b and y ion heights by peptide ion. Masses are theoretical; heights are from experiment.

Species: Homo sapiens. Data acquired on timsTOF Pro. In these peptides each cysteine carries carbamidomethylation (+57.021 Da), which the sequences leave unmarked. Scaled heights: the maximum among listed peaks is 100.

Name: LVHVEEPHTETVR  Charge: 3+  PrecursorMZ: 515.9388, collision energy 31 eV
350.219	89	b3
371.696	100	y6++
375.235	73	y3
420.222	63	y7++
504.278	76	y4
598.799	65	y10++
605.325	38	y5
667.328	56	y11++
707.372	56	b6
742.384	63	y6
804.425	52	b7
839.437	47	y7
968.480	51	y8
1097.522	53	y9
1196.591	31	y10

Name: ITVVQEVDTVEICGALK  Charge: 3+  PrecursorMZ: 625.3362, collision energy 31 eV
413.276	48	b4
548.286	39	y5
602.816	7	y11++
661.370	68	y6
670.377	50	b6
769.445	100	b7
790.413	61	y7
884.472	47	b8
889.481	69	y8

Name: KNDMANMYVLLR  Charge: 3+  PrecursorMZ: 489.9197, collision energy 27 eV
288.203	100	y2
332.213	95	y5++
401.287	7	y3
489.213	74	b4
500.355	57	y4
560.250	23	b5
663.419	78	y5
674.293	40	b6
794.459	47	y6
805.333	57	b7

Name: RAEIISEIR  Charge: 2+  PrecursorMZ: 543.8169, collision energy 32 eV
288.203	71	y2
470.272	39	b4
504.278	43	y4
583.356	31	b5
617.362	35	y5
670.388	26	b6
730.446	34	y6
799.431	100	b7
930.525	32	y8

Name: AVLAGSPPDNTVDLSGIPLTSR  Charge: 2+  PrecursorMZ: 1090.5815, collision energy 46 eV
355.234	100	b4
499.287	96	b6
573.336	59	y5
596.340	53	b7
830.473	43	y8
943.557	76	y9
1122.579	8	b12
1157.652	64	y11
1258.700	45	y12
1350.690	47	b14
1681.875	8	y16

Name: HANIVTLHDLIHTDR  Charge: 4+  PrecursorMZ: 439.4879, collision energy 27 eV
209.103	59	b2
321.172	23	y5++
323.146	58	b3
391.194	44	y3
435.227	68	y7++
436.230	100	b4
501.262	56	b9++
503.757	82	y8++
528.253	51	y4
535.299	49	b5
636.346	38	b6
641.337	39	y5
754.421	35	y6
869.448	71	y7
1006.506	35	y8
1119.591	50	y9

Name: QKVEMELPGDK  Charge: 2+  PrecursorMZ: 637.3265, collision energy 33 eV
319.161	39	y3
356.229	36	b3
416.214	100	y4
529.298	23	y5
616.312	23	b5
658.341	37	y6
789.381	39	y7
858.439	14	b7
918.424	66	y8
1017.492	38	y9

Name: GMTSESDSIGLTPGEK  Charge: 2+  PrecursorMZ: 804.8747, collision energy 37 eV
430.230	48	y4
506.192	47	b5
531.277	100	y5
644.361	33	y6
701.383	40	y7
795.283	28	b8
814.467	22	y8
901.499	49	y9
1016.526	29	y10
1078.472	34	b11
1103.558	39	y11
1179.520	30	b12
1319.633	26	y13
1333.594	42	b14

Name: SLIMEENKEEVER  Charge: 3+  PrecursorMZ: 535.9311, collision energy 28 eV
532.273	12	y4
581.273	73	y9++
602.282	39	b10++
646.793	100	y10++
661.315	98	y5
703.333	44	b6
703.335	58	y11++
789.410	40	y6
903.453	25	y7
1032.496	33	y8
1161.538	48	y9

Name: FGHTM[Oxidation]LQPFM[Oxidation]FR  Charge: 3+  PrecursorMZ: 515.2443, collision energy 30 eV
322.187	22	y2
342.156	39	b3
443.204	40	b4
469.223	26	y3
590.239	31	b5
616.291	30	y4
703.323	36	b6
713.344	100	y5

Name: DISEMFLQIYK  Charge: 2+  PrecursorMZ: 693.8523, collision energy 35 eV
310.176	53	y2
423.260	77	y3
664.403	64	y5
811.471	74	y6
942.512	100	y7
1158.586	83	y9

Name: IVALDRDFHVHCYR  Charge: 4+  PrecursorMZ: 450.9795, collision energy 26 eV
318.140	49	y4++
338.182	36	y2
436.203	53	y6++
498.213	100	y3
509.737	51	y7++
635.272	96	y4
645.301	73	y9++
702.815	43	y10++
734.340	82	y5
759.357	45	y11++
783.436	29	b7
794.875	60	y12++
871.399	32	y6
1018.468	37	y7
1133.495	29	y8